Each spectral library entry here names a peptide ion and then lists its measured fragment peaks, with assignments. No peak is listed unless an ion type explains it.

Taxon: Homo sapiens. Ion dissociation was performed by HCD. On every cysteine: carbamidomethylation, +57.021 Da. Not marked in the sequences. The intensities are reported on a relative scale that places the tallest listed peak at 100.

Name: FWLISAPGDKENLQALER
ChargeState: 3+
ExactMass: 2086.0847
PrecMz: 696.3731
120.082 [24] (imm(F))
159.092 [8] (imm(W))
175.119 [9] (y1)
183.113 [2] (internal-IS-H2O)
199.181 [8] (internal-LI-CO)
201.125 [2] (internal-IS)
227.176 [6] (internal-LI)
270.109 [8] (internal-PGD)
272.179 [4] (internal-WL-CO)
296.199 [4] (internal-LIS-H2O)
300.171 [4] (internal-WL)
304.163 [3] (y2)
306.161 [41] (a2)
314.209 [4] (internal-LIS)
334.156 [85] (b2)
398.205 [7] (internal-PGDK)
417.248 [4] (y3)
447.241 [26] (b3)
488.286 [9] (y4)
527.248 [2] (internal-PGDKE)
550.809 [5] (y9 2+)
599.323 [2] (y5-NH3)
608.325 [2] (y10 2+)
616.344 [10] (y5)
636.834 [5] (y11 2+)
676.355 [4] (y12-H2O 2+)
676.850 [10] (y12-NH3 2+)
685.360 [100] (y12 2+)
711.870 [2] (y13-H2O 2+)
712.373 [3] (y13-NH3 2+)
720.879 [24] (y13 2+)
729.429 [6] (y6)
755.383 [4] (y14-H2O 2+)
764.395 [41] (y14 2+)
811.928 [2] (y15-H2O 2+)
812.429 [4] (y15-NH3 2+)
820.937 [33] (y15 2+)
843.473 [11] (y7)
868.475 [3] (y16-H2O 2+)
868.972 [3] (y16-NH3 2+)
877.480 [43] (y16 2+)
970.517 [3] (y17 2+)
972.516 [13] (y8)
1100.610 [8] (y9)
1215.635 [2] (y10)
1272.660 [5] (y11)
1369.713 [17] (y12)
1527.771 [3] (y14)
1528.781 [3] (y14 iso1)
Probability correct: 99%

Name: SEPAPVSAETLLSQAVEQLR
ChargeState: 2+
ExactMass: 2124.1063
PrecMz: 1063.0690
141.104 [14] (internal-PA-CO)
169.099 [37] (internal-PA)
169.136 [25] (internal-PV-CO)
175.121 [19] (y1)
189.089 [9] (a2)
197.131 [16] (internal-PV)
217.085 [20] (b2)
266.153 [17] (internal-PAP)
284.164 [17] (internal-PVS)
288.207 [11] (y2)
314.139 [26] (b3)
355.202 [8] (internal-APVS)
357.181 [7] (a4)
365.223 [30] (internal-PAPV)
367.166 [9] (b4-H2O)
385.176 [22] (b4)
416.267 [20] (y3)
452.256 [11] (internal-PAPVS)
482.230 [5] (b5)
484.247 [25] (internal-PVSAE)
523.295 [6] (internal-PAPVSA)
545.312 [35] (y4)
563.289 [8] (b6-H2O)
581.302 [10] (b6)
585.297 [8] (internal-PVSAET)
644.382 [21] (y5)
715.419 [36] (y6)
739.372 [5] (b8)
826.450 [4] (y7-NH3)
843.478 [27] (y7)
868.419 [5] (b9)
870.989 [20] (y16 2+)
871.491 [26] (y16 2+ iso1)
913.487 [5] (y8-NH3)
930.512 [100] (y8)
955.036 [27] (y18 2+)
1043.598 [80] (y9)
1156.684 [31] (y10)
1257.731 [45] (y11)
1386.779 [38] (y12)
1457.814 [29] (y13)
1544.847 [52] (y14)
1740.975 [50] (y16)
Probability correct: 99%